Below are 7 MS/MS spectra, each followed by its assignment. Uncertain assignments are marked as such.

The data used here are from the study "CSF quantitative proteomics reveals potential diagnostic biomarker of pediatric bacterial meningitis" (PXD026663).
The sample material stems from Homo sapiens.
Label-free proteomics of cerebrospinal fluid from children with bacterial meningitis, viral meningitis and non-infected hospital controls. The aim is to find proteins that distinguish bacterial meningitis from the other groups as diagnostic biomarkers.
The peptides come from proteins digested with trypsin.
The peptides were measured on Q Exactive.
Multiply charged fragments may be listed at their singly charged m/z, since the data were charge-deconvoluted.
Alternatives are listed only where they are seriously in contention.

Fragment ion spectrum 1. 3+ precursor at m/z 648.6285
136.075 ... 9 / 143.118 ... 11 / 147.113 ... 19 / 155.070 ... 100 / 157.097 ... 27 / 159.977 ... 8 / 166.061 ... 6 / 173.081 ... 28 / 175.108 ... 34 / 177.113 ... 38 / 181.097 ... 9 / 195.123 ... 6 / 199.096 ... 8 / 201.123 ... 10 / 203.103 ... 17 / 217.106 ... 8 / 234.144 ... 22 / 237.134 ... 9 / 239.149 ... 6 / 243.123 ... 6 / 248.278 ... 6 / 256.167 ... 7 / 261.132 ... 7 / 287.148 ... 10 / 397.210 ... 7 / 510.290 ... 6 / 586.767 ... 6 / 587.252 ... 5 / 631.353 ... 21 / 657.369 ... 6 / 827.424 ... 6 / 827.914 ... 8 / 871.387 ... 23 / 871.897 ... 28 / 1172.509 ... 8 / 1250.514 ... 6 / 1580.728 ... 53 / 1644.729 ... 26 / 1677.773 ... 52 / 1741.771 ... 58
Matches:
1. TTPPM[Oxidation]LDSDGSFFLYSK plus a sodium ion in place of a proton (+21.982 Da), site not determined: 60%
2. TTPP[Oxidation]MLDSDGSFFLYSK with a sodium ion in place of a proton (+21.982 Da); the site is not settled: 15%
3. TTP[Oxidation]PMLDSDGSFFLYSK with a sodium ion in place of a proton (+21.982 Da); the site is not settled: 15%
The peaks do not settle the modification site.
Peaks accounted for, assuming the first: 1741.771 = y15, 1580.728 = y14-CH4SO, 1677.773 = y15-CH4SO, 175.108 = a2, 1644.729 = y14, 871.387 = y15²⁺, 234.144 = y2, 147.113 = y1, 203.103 = b2, 136.075 = imm. Y, 1172.509 = y10, 397.210 = b4, 657.369 = y5, 586.767 = y10²⁺, 510.290 = y4

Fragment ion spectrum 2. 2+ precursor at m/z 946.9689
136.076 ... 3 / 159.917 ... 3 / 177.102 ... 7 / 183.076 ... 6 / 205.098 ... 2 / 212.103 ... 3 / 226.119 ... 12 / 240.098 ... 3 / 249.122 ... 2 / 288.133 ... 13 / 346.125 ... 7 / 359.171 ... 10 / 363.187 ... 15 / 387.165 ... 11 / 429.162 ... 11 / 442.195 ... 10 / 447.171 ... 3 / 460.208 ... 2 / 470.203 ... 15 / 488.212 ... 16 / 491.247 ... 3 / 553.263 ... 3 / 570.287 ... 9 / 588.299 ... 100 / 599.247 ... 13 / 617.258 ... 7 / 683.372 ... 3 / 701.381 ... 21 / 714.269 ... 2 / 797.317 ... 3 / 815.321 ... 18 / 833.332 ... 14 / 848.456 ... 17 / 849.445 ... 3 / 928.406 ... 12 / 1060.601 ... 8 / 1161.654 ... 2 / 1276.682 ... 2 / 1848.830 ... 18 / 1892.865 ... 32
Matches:
1. AQ[Ammonia-loss]GFTEDTIVFLPQTDK: 75%
Peaks accounted for: 588.299 = y5, 701.381 = y6, 815.321 = b8-H2O, 848.456 = y7, 488.212 = b5, 363.187 = y3, 470.203 = b5-H2O, 833.332 = b8, 599.247 = b6-H2O, 928.406 = b9-H2O, 226.119 = int. PQ, 387.165 = b4, 359.171 = a4, 442.195 = int. PQTD, 570.287 = y5-H2O, 1060.601 = y9, 177.102 = int. GF-CO, 617.258 = b6, 346.125 = int. TED, 183.076 = b2, 447.171 = int. TEDT, 491.247 = y4, 240.098 = b3, 212.103 = a3, 683.372 = y6-H2O, 205.098 = int. GF, 1276.682 = y11, 249.122 = int. FT, 714.269 = b7-H2O, 1161.654 = y10

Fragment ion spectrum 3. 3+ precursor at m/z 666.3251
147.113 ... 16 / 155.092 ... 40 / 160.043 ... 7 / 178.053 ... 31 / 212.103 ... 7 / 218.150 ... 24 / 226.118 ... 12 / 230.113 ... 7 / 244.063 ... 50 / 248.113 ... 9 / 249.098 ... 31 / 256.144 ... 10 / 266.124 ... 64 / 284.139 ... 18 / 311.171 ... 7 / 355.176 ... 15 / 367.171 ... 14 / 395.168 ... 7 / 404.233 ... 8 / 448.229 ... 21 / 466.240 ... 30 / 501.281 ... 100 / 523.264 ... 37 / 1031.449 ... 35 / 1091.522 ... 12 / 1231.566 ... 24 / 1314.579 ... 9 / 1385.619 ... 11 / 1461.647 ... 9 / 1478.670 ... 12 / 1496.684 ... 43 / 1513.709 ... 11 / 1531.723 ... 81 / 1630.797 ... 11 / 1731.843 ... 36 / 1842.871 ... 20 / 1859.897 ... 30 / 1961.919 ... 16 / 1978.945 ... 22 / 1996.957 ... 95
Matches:
1. HQTVPQNTGGKNPDPWAK and a sodium ion in place of a proton (+21.982 Da), position not fixed by the fragments: 90%
Peaks accounted for: 501.281 = y4, 1996.957 = precursor, 1531.723 = y14, 266.124 = b2, 1496.684 = b14, 1731.843 = y16, 249.098 = b2-NH3, 1859.897 = y17, 466.240 = b4, 218.150 = y2, 448.229 = b4-H2O, 1842.871 = y17-NH3, 284.139 = int. PW, 147.113 = y1, 355.176 = int. PWA, 367.171 = b3, 226.118 = int. PQ, 1478.670 = b14-H2O, 1091.522 = y10, 1513.709 = y14-H2O, 1630.797 = y15, 256.144 = int. PW-CO, 248.113 = b2-H2O, 404.233 = y3, 230.113 = int. QT, 212.103 = int. NP

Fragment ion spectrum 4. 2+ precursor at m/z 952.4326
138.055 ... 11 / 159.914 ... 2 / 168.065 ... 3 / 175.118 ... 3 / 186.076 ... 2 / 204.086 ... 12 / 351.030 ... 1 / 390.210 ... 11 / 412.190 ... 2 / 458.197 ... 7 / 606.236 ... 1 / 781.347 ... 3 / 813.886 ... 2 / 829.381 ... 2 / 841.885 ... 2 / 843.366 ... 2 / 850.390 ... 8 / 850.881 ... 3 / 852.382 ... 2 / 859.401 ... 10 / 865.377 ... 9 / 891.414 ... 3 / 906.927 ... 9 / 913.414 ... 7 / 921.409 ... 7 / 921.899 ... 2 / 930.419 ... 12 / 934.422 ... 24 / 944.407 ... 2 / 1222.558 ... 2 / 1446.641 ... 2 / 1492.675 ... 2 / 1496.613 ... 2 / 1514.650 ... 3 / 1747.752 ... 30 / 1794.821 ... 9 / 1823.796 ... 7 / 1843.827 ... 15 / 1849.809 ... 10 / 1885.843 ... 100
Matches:
1. ADRDQYELLC[Carbamidomethyl]LDNTR, carrying a sodium ion in place of a proton (+21.982 Da) at an undetermined site: 40%
Peaks accounted for: 390.210 = y3, 859.401 = y13²⁺, 865.377 = b14²⁺, 850.390 = y13-H2O²⁺, 458.197 = b4, 913.414 = y7, 1514.650 = b12, 781.347 = y12²⁺, 175.118 = y1, 850.881 = y13-NH3²⁺

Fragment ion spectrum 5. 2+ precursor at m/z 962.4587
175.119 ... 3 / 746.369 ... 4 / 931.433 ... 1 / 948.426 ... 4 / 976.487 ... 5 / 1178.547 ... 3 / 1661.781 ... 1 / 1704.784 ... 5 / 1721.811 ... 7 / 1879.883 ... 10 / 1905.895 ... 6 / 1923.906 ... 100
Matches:
1. TTPPVLDSDGSFFLYSR with a sodium ion in place of a proton (+21.982 Da); the site is not settled: 40%
Peaks accounted for: 1923.906 = precursor, 1721.811 = y15, 1704.784 = y15-NH3, 976.487 = y8, 948.426 = b9, 746.369 = b7, 1178.547 = y10, 175.119 = y1

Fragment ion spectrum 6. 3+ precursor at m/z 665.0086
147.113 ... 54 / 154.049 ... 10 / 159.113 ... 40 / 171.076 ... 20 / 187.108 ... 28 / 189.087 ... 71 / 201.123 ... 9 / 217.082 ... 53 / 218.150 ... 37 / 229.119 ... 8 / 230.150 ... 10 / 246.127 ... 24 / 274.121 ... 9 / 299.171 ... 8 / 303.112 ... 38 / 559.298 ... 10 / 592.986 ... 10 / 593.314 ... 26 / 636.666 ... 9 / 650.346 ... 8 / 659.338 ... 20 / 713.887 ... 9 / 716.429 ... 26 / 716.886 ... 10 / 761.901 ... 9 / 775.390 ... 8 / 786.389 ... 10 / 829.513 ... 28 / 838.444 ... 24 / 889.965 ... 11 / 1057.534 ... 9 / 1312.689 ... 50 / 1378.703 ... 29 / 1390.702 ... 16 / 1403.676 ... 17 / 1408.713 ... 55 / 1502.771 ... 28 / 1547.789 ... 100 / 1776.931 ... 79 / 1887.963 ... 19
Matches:
1. SETKDLLFRD[Dehydrated]DTVC[Carbamidomethyl]LAK: 35%
2. SETKDLLFRDD[Dehydrated]TVC[Carbamidomethyl]LAK: 35%
3. SETKDLLFRDDT[Dehydrated]VC[Carbamidomethyl]LAK: 15%
The peaks do not settle the modification site.
Peaks accounted for, assuming the first: 1547.789 = y13, 1776.931 = y15, 189.087 = a2, 147.113 = y1, 217.082 = b2, 218.150 = y2, 246.127 = int. C[Carbamidomethyl]L-CO, 838.444 = y14²⁺, 659.338 = precursor-NH3³⁺, 1887.963 = y16-H2O, 1403.676 = b12, 716.886 = y12²⁺, 592.986 = y15³⁺, 559.298 = y14³⁺, 230.150 = int. TK, 201.123 = y2-NH3, 274.121 = int. C[Carbamidomethyl]L, 229.119 = int. DL

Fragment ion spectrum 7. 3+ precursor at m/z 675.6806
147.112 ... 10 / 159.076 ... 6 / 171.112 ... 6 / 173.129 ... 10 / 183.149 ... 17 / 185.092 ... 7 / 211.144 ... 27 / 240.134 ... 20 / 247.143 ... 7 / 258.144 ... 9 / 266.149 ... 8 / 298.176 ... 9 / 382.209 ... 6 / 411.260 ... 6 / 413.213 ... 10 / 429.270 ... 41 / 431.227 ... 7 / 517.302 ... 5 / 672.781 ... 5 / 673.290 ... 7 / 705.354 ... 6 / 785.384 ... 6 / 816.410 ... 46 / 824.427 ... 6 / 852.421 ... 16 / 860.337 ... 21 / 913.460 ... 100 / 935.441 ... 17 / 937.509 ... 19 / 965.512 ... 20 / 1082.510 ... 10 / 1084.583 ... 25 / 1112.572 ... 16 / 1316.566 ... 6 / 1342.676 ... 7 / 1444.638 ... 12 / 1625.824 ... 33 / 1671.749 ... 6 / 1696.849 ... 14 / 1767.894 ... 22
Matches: not identified